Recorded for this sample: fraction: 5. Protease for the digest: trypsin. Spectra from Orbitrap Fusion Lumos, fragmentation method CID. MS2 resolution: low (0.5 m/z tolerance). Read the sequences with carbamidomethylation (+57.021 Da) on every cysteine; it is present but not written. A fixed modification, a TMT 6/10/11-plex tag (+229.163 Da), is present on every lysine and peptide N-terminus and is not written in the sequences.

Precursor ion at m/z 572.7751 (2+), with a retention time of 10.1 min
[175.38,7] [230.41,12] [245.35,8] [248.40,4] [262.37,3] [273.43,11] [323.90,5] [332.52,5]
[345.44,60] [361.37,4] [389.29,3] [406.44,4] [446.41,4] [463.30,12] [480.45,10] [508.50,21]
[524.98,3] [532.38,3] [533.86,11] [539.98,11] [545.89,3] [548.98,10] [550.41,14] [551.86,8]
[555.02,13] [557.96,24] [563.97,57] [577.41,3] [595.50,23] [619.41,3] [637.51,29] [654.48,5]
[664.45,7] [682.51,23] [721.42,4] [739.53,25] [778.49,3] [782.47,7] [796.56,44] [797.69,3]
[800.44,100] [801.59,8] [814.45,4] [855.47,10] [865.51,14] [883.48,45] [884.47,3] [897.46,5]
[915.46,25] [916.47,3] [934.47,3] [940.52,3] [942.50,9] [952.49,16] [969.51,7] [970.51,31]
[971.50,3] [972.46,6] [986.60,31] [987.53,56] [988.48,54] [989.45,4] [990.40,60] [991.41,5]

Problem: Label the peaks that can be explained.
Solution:
y(1)	175.38
y(2)	262.37
y(4)	406.44
y(5)	463.30
y(6)	550.41
y(7)	637.51
y(8)	800.44
b(1)	345.44
b(2)	508.50
b(3)	595.50
b(4)	682.51
b(5)	739.53
b(6)	796.56
b(7)	883.48
b(8)	970.51
y(2)-NH3	245.35
y(4)-NH3	389.29
y(5)-NH3	446.41
y(6)-H2O	532.38
y(7)-H2O	619.41
y(8)-H2O	782.47
b(3)-H2O	577.41
b(4)-H2O	664.45
b(5)-H2O	721.42
b(6)-H2O	778.49
b(7)-H2O	865.51
b(8)-H2O	952.49
a(2)	480.45
a(4)	654.48
precursor-H2O²⁺	563.97
b(6) 13C	797.69
y(8) 13C	801.59
b(7) 13C	884.47
b(8) 13C	971.50

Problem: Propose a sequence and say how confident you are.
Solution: DYSSGGSSR
Probability: 0.99

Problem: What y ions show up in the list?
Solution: y1, y2, y4, y5, y6, y7 and y8.

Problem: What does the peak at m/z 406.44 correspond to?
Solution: That's y(4) at m/z 406.44, in other words the last 4 residues (GSSR), charge 1+.

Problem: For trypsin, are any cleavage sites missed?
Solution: There are none.

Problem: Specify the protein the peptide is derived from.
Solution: 182 kDa tankyrase-1-binding protein (TNKS1BP1, Q9C0C2), residues 960 to 968.